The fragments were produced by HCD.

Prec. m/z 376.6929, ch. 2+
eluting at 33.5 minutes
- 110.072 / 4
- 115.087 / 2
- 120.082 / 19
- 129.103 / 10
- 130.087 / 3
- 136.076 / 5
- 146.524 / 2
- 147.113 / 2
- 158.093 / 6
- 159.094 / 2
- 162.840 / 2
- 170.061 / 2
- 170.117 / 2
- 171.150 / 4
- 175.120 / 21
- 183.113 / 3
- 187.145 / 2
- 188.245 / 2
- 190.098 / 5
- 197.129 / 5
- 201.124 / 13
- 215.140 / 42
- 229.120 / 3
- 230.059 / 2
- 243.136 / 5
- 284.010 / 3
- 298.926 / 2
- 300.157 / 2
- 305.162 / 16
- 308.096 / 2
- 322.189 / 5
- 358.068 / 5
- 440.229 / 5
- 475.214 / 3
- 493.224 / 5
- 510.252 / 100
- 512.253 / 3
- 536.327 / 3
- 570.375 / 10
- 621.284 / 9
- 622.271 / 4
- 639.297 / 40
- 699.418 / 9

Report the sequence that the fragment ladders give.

The precursor at m/z 376.6929, charge 2+, has a neutral mass of 751.371 Da.

Starting from water plus a proton (19.018), the y series reads from the C-terminus:
y1 175.120: +156.102 = R
y2 322.189: +147.069 = F
y4 510.252: +188.063 = a gap that fits G + M, or S + T (order open)
y5 639.297: +129.045 = E
Last y ion to MH+: 113.08 = L/I

From a start of one proton (1.007), the b ions read from the N-terminal end:
b2 243.136: +242.129 = a gap that fits E + L/I, or K + N (order open)
b3 300.157: +57.021 = G
Delta (MH+ - H2O - last b): 434.21 = a gap of unknown composition

Between the cleavages of b 300.157 and y 322.189, by the precursor mass: 131.04 = M

Assigned peptide LEGMFR, theoretical mass 751.369 Da. The mass differences alone cannot distinguish L from I.

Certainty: 0.98
What each peak is:
- y_1 +R, 175.120
- y_2 +F, 322.189
- y_4 +GM, 510.252
- y_5 +E, 639.297
- b_2 +LE, 243.136
- b_3 +G, 300.157
- y_1-NH3, 158.093
- y_2-NH3, 305.162
- y_4-NH3, 493.224
- y_5-H2O, 621.284
- y_5-NH3, 622.271
- a_2, 215.140
- imm(F), 120.082